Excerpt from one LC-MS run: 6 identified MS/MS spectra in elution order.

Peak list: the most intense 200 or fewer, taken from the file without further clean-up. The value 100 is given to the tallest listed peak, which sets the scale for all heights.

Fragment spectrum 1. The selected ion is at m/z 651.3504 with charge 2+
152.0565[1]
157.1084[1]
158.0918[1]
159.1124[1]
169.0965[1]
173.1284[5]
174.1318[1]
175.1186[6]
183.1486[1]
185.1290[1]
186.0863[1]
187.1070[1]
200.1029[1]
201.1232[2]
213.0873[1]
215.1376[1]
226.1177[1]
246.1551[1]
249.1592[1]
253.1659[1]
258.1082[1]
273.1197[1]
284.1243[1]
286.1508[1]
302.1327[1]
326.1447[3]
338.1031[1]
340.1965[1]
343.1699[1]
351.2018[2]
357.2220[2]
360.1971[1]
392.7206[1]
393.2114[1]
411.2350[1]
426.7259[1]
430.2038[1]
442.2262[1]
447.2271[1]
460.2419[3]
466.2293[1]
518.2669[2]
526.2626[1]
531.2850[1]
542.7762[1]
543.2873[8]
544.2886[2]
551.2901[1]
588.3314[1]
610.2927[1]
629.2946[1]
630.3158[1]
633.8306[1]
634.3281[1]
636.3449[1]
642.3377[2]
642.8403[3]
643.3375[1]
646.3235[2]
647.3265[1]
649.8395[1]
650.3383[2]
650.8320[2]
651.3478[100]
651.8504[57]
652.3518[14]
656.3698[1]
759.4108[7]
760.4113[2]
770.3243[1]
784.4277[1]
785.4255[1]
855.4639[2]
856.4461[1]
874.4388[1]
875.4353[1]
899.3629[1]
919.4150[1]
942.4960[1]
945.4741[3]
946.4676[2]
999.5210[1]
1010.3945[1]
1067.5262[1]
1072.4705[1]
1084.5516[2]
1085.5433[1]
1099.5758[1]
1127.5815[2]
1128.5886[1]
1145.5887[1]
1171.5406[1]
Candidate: SLRADLQASGQR
Reliability: 0.99
Calculated monoisotopic mass: 1300.6848 Da
Explained intensity: 87%
Bond coverage: 10 of 11
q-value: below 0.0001
Precursor neutral mass: 1300.686 Da
Fragment assignments: 157.11 -> y1-H2O, 158.09 -> y1-NH3, 173.13 -> a2, 174.13 -> a2 isotope, 175.12 -> y1, 186.09 -> int. GQ, 200.10 -> int. QA, 201.12 -> b2, 273.12 -> int. SGQ, 286.15 -> y2-NH3, 340.20 -> b3-NH3, 343.17 -> y3-NH3, 357.22 -> b3, 360.20 -> y3, 392.72 -> b7++, 411.24 -> b4-NH3, 430.20 -> y4-NH3, 447.23 -> y4, 518.27 -> y5, 526.26 -> b5-NH3, 542.78 -> y10-NH3++, 543.29 -> b5, 544.29 -> b5 isotope, 551.29 -> y10++, 629.29 -> y6-NH3, 642.34 -> prec-H2O++, 642.84 -> prec-NH3++, 643.34 -> prec-NH3++ isotope, 646.32 -> y6, 647.33 -> y6 isotope, 651.35 -> prec++, 651.85 -> prec++ isotope, 652.35 -> prec++ 2nd isotope, 656.37 -> b6, 759.41 -> y7, 760.41 -> y7 isotope, 784.43 -> b7, 785.43 -> b7 isotope, 855.46 -> b8, 874.44 -> y8, 875.44 -> y8 isotope, 942.50 -> b9, 945.47 -> y9, 999.52 -> b10, 1084.55 -> y10-NH3, 1099.58 -> a11, 1127.58 -> b11, 1128.59 -> b11 isotope

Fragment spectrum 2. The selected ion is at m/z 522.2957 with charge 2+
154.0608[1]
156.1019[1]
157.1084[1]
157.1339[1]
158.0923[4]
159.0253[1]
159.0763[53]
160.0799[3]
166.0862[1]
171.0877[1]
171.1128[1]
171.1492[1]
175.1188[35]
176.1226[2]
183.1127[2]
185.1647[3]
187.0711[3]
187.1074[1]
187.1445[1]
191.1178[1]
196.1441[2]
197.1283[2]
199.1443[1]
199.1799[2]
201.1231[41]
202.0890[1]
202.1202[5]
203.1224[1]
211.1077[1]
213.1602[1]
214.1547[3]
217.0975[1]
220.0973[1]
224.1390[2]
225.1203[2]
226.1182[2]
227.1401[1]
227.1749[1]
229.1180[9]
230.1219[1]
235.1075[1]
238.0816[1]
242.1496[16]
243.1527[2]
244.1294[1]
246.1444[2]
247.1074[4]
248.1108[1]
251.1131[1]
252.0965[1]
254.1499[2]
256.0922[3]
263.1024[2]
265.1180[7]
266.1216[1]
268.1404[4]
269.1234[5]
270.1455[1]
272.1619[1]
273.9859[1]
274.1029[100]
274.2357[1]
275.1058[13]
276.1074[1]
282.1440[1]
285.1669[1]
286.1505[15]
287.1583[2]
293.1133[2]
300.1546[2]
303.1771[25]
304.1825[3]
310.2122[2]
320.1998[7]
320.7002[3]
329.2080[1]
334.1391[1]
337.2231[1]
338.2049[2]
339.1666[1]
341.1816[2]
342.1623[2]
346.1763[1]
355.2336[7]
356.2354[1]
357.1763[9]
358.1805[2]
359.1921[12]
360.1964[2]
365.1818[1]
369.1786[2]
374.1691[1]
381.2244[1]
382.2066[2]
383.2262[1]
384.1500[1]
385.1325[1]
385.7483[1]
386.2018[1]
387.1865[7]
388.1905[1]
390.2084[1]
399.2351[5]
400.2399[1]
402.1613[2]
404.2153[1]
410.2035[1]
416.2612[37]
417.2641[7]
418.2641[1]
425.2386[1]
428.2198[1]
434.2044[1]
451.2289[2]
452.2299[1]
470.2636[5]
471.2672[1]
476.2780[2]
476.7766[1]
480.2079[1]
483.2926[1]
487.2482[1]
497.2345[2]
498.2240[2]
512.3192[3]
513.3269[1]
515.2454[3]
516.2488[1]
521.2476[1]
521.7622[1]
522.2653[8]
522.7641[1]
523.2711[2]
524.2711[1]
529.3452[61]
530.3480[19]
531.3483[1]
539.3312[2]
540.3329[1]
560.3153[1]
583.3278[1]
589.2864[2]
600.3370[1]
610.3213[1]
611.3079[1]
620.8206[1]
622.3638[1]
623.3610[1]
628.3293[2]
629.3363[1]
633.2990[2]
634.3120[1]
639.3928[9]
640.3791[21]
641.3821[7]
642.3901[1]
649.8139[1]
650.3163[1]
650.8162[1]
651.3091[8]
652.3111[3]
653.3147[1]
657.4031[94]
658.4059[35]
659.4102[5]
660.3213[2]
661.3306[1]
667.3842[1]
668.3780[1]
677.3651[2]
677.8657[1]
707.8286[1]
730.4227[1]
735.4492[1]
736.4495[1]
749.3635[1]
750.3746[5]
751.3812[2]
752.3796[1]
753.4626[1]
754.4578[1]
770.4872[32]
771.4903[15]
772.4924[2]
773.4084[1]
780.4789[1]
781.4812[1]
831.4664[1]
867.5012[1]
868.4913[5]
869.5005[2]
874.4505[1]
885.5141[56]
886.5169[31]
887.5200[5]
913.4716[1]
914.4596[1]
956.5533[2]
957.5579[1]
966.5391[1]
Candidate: SADIQLIQR
Reliability: 0.99
Calculated monoisotopic mass: 1042.5771 Da
Explained intensity: 81%
Bond coverage: 8 of 8
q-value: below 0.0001
Precursor neutral mass: 1042.577 Da
Fragment assignments: 157.11 -> y1-H2O, 158.09 -> y1-NH3, 159.08 -> b2, 160.08 -> b2 isotope, 175.12 -> y1, 176.12 -> y1 isotope, 187.07 -> int. AD, 199.18 -> int. LI-CO, 201.12 -> int. DI-CO, 214.15 -> int. IQ-CO, 227.17 -> int. LI, 229.12 -> int. DI, 230.12 -> int. DI isotope, 242.15 -> int. IQ, 243.15 -> int. IQ isotope, 256.09 -> b3-H2O, 274.10 -> b3, 275.11 -> b3 isotope, 276.11 -> b3 2nd isotope, 285.17 -> y2-H2O, 286.15 -> y2-NH3, 300.15 -> int. ADI, 303.18 -> y2, 304.18 -> y2 isotope, 329.21 -> y5++, 355.23 -> int. IQL, 356.24 -> int. IQL isotope, 357.18 -> int. DIQ, 358.18 -> int. DIQ isotope, 359.19 -> a4, 360.20 -> a4 isotope, 369.18 -> b4-H2O, 385.75 -> y6++, 387.19 -> b4, 388.19 -> b4 isotope, 399.24 -> y3-NH3, 400.24 -> y3-NH3 isotope, 416.26 -> y3, 417.26 -> y3 isotope, 418.26 -> y3 2nd isotope, 470.26 -> y8-NH3++, 483.29 -> int. QLIQ, 487.25 -> a5, 497.23 -> b5-H2O, 498.22 -> b5-NH3, 512.32 -> y4-NH3, 513.33 -> y4-NH3 isotope, 515.25 -> b5, 516.25 -> b5 isotope, 529.35 -> y4, 530.35 -> y4 isotope, 531.35 -> y4 2nd isotope, 600.34 -> a6, 610.32 -> b6-H2O, 611.31 -> b6-NH3, 628.33 -> b6, 629.34 -> b6 isotope, 640.38 -> y5-NH3, 641.38 -> y5-NH3 isotope, 642.39 -> y5-NH3 2nd isotope, 657.40 -> y5, 658.41 -> y5 isotope, 659.41 -> y5 2nd isotope, 753.46 -> y6-NH3, 770.49 -> y6, 771.49 -> y6 isotope, 772.49 -> y6 2nd isotope, 867.50 -> y7-H2O, 868.49 -> y7-NH3, 869.50 -> y7-NH3 isotope, 885.51 -> y7, 886.52 -> y7 isotope, 887.52 -> y7 2nd isotope, 956.55 -> y8, 957.56 -> y8 isotope

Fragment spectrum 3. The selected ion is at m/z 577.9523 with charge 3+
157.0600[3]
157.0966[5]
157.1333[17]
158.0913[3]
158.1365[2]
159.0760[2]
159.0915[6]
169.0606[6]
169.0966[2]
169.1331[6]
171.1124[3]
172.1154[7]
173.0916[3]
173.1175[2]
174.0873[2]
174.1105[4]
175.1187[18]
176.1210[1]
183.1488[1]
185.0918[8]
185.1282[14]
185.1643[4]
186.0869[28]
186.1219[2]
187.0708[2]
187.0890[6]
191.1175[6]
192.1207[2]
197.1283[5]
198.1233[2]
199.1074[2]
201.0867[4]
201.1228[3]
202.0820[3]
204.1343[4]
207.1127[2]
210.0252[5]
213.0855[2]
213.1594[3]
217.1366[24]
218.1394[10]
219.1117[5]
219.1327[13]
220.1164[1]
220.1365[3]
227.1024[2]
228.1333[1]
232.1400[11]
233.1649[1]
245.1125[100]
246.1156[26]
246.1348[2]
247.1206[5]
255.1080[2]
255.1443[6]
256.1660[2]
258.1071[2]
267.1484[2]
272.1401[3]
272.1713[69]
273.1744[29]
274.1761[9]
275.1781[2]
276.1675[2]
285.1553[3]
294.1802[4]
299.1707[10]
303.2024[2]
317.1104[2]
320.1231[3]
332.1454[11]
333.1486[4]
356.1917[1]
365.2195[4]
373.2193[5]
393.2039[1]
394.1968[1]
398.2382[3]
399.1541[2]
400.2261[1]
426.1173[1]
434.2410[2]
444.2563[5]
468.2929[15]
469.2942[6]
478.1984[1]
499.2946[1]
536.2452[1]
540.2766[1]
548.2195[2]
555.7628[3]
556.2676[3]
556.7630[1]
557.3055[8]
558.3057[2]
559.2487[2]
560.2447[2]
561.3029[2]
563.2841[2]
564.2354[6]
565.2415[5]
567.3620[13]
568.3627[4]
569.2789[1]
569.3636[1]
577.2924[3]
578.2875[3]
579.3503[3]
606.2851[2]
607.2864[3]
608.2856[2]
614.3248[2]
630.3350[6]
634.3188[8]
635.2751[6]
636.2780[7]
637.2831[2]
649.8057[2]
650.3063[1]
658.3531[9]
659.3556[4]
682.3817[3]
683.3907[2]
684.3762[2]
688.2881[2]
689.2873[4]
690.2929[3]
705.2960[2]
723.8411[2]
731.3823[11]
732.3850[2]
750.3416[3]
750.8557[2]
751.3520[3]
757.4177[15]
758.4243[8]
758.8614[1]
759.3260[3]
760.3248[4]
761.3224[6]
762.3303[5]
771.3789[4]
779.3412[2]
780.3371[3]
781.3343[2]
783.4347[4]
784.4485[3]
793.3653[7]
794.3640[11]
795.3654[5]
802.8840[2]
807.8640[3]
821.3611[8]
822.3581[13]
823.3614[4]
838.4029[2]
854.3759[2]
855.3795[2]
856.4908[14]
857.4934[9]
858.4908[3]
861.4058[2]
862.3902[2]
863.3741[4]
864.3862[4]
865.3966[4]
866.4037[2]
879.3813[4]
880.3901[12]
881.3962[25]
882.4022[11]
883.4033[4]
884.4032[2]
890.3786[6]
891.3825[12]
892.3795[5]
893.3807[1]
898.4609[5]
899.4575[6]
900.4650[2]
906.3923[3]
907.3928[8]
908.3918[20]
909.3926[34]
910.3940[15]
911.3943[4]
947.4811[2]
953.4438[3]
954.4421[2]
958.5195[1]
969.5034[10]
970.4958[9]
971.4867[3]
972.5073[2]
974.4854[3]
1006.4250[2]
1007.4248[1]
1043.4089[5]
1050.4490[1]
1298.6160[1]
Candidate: KSAFGDLNQHGPDAFK
Reliability: 0.90
Calculated monoisotopic mass: 1730.8376 Da
Explained intensity: 4%
Bond coverage: 9 of 15
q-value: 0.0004
Precursor neutral mass: 1730.835 Da
Fragment assignments: 198.12 -> b2-H2O, 199.11 -> b2-NH3, 246.13 -> b5++, 294.18 -> y2, 365.22 -> y3, 434.24 -> b4, 569.28 -> b11-H2O++, 606.29 -> b6, 634.32 -> y6, 649.81 -> y12++, 650.31 -> y12++ isotope, 750.34 -> y14-NH3++, 758.86 -> y14++, 771.38 -> y7, 793.37 -> b15++, 1298.62 -> y12
Probably co-isolated: ALADTDVPVPR (2+, m/z 577.31): 175.12 -> y1, 185.13 -> b2, 256.17 -> b3, 272.17 -> y2, 468.29 -> y4, 567.36 -> y5, 783.43 -> y7, 898.46 -> y8, 969.50 -> y9

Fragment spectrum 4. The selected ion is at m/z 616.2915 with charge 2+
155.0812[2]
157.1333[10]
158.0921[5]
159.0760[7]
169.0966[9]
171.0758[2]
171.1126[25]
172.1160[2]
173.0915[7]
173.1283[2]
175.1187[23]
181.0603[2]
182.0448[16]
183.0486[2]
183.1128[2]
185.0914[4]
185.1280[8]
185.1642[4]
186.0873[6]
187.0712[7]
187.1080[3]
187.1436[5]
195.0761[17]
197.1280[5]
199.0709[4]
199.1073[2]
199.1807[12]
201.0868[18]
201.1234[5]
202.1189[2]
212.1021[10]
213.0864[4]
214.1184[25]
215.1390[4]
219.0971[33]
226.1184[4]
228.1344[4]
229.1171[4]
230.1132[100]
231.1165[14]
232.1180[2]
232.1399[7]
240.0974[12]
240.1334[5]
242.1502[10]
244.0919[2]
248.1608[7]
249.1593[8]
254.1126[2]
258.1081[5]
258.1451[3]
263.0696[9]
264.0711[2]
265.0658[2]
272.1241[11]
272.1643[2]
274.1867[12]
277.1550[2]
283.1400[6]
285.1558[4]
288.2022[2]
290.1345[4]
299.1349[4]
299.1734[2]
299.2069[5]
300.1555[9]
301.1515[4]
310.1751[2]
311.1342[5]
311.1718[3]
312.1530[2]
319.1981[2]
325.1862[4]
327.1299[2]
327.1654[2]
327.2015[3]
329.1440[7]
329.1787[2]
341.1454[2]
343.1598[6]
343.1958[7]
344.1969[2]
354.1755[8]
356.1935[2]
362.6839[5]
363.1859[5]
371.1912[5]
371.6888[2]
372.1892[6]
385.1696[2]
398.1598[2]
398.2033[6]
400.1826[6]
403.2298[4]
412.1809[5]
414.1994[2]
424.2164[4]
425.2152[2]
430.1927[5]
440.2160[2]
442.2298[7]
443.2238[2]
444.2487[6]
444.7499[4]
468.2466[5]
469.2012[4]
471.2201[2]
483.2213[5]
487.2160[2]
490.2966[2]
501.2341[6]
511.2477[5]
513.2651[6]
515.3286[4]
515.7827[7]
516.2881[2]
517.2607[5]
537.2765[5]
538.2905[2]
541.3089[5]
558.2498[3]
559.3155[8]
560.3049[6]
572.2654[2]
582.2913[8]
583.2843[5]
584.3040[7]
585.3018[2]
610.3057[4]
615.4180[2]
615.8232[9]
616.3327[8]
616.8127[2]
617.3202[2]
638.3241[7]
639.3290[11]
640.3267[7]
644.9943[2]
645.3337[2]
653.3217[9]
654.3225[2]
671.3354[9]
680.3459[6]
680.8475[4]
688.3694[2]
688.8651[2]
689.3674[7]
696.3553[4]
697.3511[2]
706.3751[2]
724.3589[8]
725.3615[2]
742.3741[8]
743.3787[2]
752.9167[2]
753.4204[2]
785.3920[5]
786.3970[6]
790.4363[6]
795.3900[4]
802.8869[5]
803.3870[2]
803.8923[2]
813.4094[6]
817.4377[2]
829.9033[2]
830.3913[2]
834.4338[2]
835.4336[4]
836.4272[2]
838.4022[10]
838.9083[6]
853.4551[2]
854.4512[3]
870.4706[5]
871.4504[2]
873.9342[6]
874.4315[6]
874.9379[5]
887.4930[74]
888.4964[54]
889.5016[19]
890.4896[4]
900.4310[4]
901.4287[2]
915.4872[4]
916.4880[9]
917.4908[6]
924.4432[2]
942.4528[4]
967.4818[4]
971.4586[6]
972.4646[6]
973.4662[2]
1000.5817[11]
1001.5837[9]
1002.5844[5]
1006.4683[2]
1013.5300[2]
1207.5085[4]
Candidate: AAALDAASAAEAAE
Reliability: 0.99
Calculated monoisotopic mass: 1230.5728 Da
Explained intensity: 14%
Bond coverage: 10 of 13
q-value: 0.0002
Precursor neutral mass: 1230.568 Da
Fragment assignments: 201.09 -> y2-H2O, 214.12 -> b3, 219.10 -> y2, 272.12 -> y3-H2O, 290.13 -> y3, 299.21 -> a4, 327.20 -> b4, 424.22 -> b5-H2O, 442.23 -> b5, 513.27 -> b6, 584.30 -> b7, 585.30 -> b7 isotope, 653.32 -> b8-H2O, 654.32 -> b8-H2O isotope, 671.34 -> b8, 724.36 -> b9-H2O, 725.36 -> b9-H2O isotope, 742.37 -> b9, 743.38 -> b9 isotope, 813.41 -> b10, 924.44 -> b11-H2O, 942.45 -> b11
Probably co-isolated: TQIPSNVLTTR (2+, m/z 615.34): 175.12 -> y1, 230.11 -> b2, 343.20 -> b3, 490.30 -> y4, 790.44 -> y7, 887.49 -> y8, 1000.58 -> y9

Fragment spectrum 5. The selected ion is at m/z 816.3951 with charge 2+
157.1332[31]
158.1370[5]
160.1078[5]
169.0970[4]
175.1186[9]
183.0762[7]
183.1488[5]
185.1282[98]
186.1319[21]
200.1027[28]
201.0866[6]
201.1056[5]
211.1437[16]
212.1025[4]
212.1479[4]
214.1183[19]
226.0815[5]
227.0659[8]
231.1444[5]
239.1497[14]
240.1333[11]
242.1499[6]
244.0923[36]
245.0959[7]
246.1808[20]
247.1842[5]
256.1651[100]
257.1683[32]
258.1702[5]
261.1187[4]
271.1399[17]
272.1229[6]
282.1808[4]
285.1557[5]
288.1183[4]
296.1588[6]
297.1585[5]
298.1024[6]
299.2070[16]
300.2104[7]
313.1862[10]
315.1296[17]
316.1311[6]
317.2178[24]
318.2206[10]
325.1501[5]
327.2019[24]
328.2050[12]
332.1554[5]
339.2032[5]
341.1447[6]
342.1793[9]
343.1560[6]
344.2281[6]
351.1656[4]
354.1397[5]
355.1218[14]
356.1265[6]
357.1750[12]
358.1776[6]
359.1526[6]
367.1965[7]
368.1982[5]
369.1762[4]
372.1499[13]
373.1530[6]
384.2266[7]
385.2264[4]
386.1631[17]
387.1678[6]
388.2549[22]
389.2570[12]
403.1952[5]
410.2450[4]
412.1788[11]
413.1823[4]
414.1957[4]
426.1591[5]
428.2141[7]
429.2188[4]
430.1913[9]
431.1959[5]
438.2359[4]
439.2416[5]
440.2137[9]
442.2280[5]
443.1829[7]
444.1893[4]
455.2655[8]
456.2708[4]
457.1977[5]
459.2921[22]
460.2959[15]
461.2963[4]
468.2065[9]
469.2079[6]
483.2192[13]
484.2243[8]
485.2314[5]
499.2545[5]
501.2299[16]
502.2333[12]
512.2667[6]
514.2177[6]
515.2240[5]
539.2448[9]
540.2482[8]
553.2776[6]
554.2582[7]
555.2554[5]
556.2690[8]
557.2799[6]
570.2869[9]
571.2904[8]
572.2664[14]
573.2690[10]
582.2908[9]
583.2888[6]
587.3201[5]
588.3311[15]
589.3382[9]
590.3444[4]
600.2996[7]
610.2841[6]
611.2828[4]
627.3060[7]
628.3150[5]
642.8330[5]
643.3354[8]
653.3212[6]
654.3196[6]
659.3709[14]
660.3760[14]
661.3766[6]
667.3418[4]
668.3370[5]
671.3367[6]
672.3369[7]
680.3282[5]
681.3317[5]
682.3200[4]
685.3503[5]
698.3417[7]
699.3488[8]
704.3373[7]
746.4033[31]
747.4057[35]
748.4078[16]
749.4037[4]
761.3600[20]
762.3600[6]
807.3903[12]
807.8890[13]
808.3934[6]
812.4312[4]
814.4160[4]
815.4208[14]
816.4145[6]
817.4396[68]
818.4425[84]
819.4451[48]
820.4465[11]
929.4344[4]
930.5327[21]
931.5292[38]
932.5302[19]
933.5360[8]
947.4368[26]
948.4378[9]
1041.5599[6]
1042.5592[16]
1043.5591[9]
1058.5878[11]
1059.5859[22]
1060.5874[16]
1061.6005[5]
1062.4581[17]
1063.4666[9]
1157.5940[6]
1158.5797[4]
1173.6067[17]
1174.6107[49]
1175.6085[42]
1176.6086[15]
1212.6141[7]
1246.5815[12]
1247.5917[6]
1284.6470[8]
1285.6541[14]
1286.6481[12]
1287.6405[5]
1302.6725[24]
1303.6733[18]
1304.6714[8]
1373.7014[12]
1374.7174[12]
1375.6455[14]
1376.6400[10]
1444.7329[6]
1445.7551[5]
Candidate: QKEALDWGPAMTER
Reliability: 0.90
Calculated monoisotopic mass: 1630.7773 Da
Explained intensity: 9%
Bond coverage: 6 of 13
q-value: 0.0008
Precursor neutral mass: 1630.776 Da
Fragment assignments: 175.12 -> y1, 239.15 -> b2-H2O, 240.13 -> b2-NH3, 369.18 -> b3-NH3, 440.21 -> b4-NH3, 667.34 -> b6-H2O, 685.35 -> b6, 704.34 -> y6, 761.36 -> y7, 762.36 -> y7 isotope, 807.39 -> prec-H2O++, 807.89 -> prec-NH3++, 808.39 -> prec-NH3++ isotope, 929.43 -> y8-H2O, 947.44 -> y8, 948.44 -> y8 isotope, 1062.46 -> y9, 1063.47 -> y9 isotope, 1246.58 -> y11, 1247.59 -> y11 isotope

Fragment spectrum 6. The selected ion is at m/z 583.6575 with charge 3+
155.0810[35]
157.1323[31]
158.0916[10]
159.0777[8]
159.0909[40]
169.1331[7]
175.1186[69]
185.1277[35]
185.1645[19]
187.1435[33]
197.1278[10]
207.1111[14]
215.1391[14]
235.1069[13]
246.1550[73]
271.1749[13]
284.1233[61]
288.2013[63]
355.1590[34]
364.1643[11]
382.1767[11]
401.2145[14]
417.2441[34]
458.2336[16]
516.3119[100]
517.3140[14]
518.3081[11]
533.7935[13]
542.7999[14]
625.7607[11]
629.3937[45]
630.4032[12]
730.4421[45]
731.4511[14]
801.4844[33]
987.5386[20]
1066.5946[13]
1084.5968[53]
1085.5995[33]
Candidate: LAFSFVPGEATLVELR
Reliability: 0.99
Calculated monoisotopic mass: 1747.9509 Da
Explained intensity: 83%
Bond coverage: 10 of 15
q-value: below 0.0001
Precursor neutral mass: 1747.951 Da
Fragment assignments: 155.08 -> int. PG, 157.13 -> a2, 158.09 -> y1-NH3, 169.13 -> int. VP-CO, 175.12 -> y1, 185.13 -> b2, 187.14 -> int. TL-CO, 197.13 -> int. VP, 207.11 -> int. FS-CO, 215.14 -> int. TL, 235.11 -> int. FS, 271.17 -> y2-NH3, 284.12 -> int. PGE, 288.20 -> y2, 355.16 -> int. PGEA, 364.16 -> int. FSF-H2O, 382.18 -> int. FSF, 401.21 -> b4-H2O, 417.24 -> y3, 516.31 -> y4, 517.31 -> y4 isotope, 533.79 -> y10-H2O++, 542.80 -> y10++, 629.39 -> y5, 730.44 -> y6, 731.45 -> y6 isotope, 801.48 -> y7, 987.54 -> y9, 1066.59 -> y10-H2O, 1084.60 -> y10, 1085.60 -> y10 isotope

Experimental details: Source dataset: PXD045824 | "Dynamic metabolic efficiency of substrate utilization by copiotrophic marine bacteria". Species in the dataset: Alteromonas macleodii and Ruegeria pomeroyi DSS-3. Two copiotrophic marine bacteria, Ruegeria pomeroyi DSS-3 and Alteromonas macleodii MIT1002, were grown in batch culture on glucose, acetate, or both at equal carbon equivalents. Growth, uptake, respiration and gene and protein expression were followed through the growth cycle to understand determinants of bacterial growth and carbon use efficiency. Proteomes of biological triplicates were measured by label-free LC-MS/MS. The sample: strain: DSS-3; material: cells; medium: acetate. The protease used was trypsin. Instrument: Orbitrap Fusion.